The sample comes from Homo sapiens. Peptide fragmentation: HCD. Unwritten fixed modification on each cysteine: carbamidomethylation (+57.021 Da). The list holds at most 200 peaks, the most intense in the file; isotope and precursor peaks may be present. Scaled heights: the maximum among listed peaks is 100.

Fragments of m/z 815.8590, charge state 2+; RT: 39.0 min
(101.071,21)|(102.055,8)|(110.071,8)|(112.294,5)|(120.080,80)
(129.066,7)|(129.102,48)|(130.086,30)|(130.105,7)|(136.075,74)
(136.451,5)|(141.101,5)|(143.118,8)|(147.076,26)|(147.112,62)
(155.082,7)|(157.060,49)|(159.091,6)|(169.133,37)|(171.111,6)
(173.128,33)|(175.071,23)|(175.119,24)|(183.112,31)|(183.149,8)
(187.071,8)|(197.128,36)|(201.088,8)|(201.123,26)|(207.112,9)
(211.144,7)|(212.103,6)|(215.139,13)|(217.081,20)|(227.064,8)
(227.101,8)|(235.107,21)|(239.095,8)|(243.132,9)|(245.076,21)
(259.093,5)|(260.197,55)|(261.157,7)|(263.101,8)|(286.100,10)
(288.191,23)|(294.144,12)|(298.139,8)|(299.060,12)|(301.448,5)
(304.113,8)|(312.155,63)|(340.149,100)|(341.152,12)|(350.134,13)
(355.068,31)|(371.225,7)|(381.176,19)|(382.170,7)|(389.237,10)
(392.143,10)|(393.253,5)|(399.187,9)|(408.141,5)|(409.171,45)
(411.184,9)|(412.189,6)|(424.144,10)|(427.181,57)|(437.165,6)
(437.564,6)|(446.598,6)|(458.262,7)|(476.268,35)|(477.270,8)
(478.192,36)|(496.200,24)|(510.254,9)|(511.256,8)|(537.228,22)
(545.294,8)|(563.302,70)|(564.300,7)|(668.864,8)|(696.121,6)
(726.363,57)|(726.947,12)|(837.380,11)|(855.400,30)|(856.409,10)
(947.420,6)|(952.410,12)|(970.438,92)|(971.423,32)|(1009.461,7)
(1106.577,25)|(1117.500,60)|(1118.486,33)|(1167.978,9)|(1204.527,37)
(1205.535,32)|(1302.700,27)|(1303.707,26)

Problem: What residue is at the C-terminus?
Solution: Lysine, K.

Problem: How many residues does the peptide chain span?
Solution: It contains 14 residues.

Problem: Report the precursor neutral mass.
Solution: Multiplying (m/z − 1.00728) by 2 gives a neutral mass of 1629.703 Da.

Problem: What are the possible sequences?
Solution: [Gln->pyro-Glu]-QDLSSFDEYSSELK, probability 0.99

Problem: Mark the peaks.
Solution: 340.149 = b3 | 970.438 = y8 | 120.080 = imm F | 136.075 = imm Y | 563.302 = y5 | 312.155 = a3 | 147.112 = y1 | 1117.500 = y9 | 427.181 = b4 | 726.363 = y6 | 260.197 = y2 | 157.060 = internal-SS-H2O | 129.102 = y1-H2O | 409.171 = b4-H2O | 1204.527 = y10 | 476.268 = y4 | 173.128 = internal-LS-CO | 1205.535 = y10 isotope | 183.112 = internal-LS-H2O | 855.400 = y7 | 130.086 = y1-NH3 | 201.123 = internal-LS | 147.076 = internal-SS-CO | 496.200 = b5-H2O | 175.071 = internal-SS | 101.071 = imm Q | 235.107 = internal-SF | 245.076 = internal-DE | 217.081 = internal-SE | 215.139 = internal-EL-CO | 350.134 = internal-SFD | 341.152 = b3 isotope | 952.410 = y8-H2O | 286.100 = internal-SSE-H2O | 856.409 = y7 isotope | 392.143 = internal-FDE | 389.237 = y3 | 207.112 = internal-SF-CO | 399.187 = a4 | 243.132 = internal-EL | 227.064 = b2 | 545.294 = y5-H2O | 263.101 = internal-FD | 304.113 = internal-SSE | 102.055 = imm E | 477.270 = y4 isotope | 130.105 = y1-H2O isotope | 371.225 = y3-H2O | 458.262 = y4-H2O | 437.165 = internal-SSFD | 408.141 = internal-DEY

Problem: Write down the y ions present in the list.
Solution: y1, y2, y3, y4, y5, y6, y7, y8, y9 and y10.

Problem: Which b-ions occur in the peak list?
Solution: b2, b3 and b4.

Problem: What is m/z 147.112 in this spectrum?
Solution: The signal at m/z 147.112 corresponds to y1, namely the last residue (K), charge 1+.

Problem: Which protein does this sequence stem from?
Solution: V-type proton ATPase subunit H (ATP6V1H, Q9UI12), residues 347 to 360.